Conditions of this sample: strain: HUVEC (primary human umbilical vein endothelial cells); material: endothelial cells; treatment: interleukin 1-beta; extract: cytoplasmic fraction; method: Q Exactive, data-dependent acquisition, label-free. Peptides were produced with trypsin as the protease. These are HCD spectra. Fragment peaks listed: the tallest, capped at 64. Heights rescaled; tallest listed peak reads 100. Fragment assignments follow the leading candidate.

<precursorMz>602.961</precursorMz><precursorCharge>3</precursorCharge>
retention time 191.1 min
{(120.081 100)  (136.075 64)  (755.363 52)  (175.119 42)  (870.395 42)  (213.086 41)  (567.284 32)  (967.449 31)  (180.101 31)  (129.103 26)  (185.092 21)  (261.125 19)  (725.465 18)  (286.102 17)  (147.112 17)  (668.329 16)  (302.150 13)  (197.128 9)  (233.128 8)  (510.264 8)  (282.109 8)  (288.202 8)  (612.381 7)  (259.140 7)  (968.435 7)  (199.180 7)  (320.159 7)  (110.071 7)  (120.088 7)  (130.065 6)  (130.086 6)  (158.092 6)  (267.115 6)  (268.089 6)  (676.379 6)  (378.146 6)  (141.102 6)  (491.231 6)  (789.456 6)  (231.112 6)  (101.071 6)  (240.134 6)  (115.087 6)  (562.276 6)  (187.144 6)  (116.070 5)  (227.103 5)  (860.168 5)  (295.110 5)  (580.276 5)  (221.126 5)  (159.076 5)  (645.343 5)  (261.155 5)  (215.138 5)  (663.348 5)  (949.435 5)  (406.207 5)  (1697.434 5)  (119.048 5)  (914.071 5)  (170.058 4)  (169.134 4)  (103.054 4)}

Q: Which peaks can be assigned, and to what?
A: 175.119 (y1 +R), 510.264 (y4 +SFT), 567.284 (y5 +G), 668.329 (y6 +T), 755.363 (y7 +S), 870.395 (y8 +D), 967.449 (y9 +P), 261.125 (b2 +LM(ox)), 580.276 (b5 +FTA), 158.092 (y1-NH3), 259.140 (y2-NH3), 406.207 (y3-NH3), 949.435 (y9-H2O), 197.128 (b2-CH4SO), 491.231 (b4-H2O), 663.348 (b6-CH4SO), 233.128 (a2), 159.076 (int(TG)), 185.092 (int(PD-CO)), 213.086 (int(PD)), 267.115 (int(M(ox)F-CO)), 295.110 (int(M(ox)F)), 302.150 (int(FTA-H2O)), 320.159 (int(FTA)), 120.081 (immonium F)

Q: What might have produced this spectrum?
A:
* LM(ox)FTAFLPDSTGSFTR (prob. 99%)

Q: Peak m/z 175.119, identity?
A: Assignment for m/z 175.119: y1, i.e. the last residue (R), charge 1+.